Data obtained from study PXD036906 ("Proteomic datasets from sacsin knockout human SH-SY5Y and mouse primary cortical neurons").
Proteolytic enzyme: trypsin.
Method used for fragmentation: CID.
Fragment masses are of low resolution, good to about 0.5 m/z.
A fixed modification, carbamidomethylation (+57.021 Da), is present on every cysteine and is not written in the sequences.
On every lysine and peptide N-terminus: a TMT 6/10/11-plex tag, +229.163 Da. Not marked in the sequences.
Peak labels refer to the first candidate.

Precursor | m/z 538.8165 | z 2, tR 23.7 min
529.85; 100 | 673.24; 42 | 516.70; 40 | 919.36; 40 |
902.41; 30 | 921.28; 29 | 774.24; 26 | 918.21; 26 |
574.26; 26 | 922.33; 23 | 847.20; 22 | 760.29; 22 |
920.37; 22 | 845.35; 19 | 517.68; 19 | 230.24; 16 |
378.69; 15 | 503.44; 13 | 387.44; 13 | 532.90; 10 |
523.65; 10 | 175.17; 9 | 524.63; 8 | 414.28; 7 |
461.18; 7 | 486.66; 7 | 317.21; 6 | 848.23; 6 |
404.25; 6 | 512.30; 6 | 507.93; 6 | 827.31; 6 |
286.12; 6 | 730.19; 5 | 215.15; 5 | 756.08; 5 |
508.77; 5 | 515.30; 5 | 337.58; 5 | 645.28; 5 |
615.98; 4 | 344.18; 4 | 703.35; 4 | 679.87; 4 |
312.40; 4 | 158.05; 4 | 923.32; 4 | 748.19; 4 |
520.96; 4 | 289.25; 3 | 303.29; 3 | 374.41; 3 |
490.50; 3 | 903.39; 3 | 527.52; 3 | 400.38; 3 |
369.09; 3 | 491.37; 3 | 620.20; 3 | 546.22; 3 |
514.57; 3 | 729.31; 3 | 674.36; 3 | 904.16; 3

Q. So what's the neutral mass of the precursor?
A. That works out to 1075.618 Da: (m/z − 1.00728) × 2.

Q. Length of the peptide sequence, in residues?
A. Residue count: 9.

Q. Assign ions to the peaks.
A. y1 +R (175.17); y4 +TAG (404.25); y7 +SLV (703.35); y8 +G (760.29); b1 +S (317.21); b3 +GS (461.18); b4 +L (574.26); b5 +V (673.24); b6 +T (774.24); b7 +A (845.35); b8 +G (902.41); y1-NH3 (158.05); y3-NH3 (286.12); b7-H2O (827.31); a4 (546.22); a5 (645.28); parent-H2O²⁺ (529.85); b5 isotope (674.36); b8 isotope (903.39)

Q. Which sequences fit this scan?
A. SGSLVTAGR [firm]